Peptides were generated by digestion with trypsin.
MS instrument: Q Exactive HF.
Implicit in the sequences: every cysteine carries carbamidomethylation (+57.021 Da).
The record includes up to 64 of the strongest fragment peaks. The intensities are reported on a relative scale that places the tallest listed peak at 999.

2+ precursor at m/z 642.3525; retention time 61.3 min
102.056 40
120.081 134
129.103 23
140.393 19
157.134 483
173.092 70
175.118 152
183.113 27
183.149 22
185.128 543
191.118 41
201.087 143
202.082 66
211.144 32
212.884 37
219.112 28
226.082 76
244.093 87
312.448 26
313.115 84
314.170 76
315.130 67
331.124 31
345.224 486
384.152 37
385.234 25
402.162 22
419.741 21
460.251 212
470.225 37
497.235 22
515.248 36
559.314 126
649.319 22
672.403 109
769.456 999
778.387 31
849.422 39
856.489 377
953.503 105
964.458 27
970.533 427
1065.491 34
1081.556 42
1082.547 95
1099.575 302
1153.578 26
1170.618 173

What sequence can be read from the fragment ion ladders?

The precursor has m/z 642.3525 and charge 2+, which gives a neutral mass of 1282.690 Da.

y series (read from the C-terminus; start 19.018, water plus a proton):
y1 175.118: +156.100 = R
y3 345.224: +170.106 = a gap (could be A + V, or G + L/I, in either order)
y4 460.251: +115.027 = D
y5 559.314: +99.063 = V
y6 672.403: +113.089 = L/I
y7 769.456: +97.053 = P
y8 856.489: +87.033 = S
y9 970.533: +114.044 = N
y10 1099.575: +129.042 = E
y11 1170.618: +71.043 = A
Step from the last y ion to MH+: 113.08 = L/I

The b ions, taken from the N-terminus, build up from a proton (1.007):
b2 185.128: +184.121 = a gap (could be A + L/I, in either order)
b3 314.170: +129.042 = E
b5 515.248: +201.078 = a gap (could be N + S, in either order)

Partial sequence: LAENSPLVD(170.106 Da)R. Any L could be I.

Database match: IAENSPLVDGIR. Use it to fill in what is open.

170.106 Da is GI, whose residues add up to 170.106.
Peptide mass: 1282.688 Da (calculated).

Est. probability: 99%
Assigned peaks:
imm E 102.06
a2 157.13
int. AE-CO 173.09
y1 175.12
int. PL-CO 183.15
b2 185.13
int. AE 201.09
int. NS 202.08
int. PL 211.14
int. EN-H2O 226.08
int. EN 244.09
int. ENS-H2O 313.12
b3 314.17
int. AEN 315.13
int. ENS 331.12
y3 345.22
y7 2+ 385.23
int. AENS 402.16
y8-H2O 2+ 419.74
y4 460.25
b5-H2O 497.24
b5 515.25
y5 559.31
y6 672.40
y7 769.46
y8 856.49
y9-NH3 953.50
y9 970.53
y10-H2O 1081.56
y10-NH3 1082.55
y10 1099.58
y11-NH3 1153.58
y11 1170.62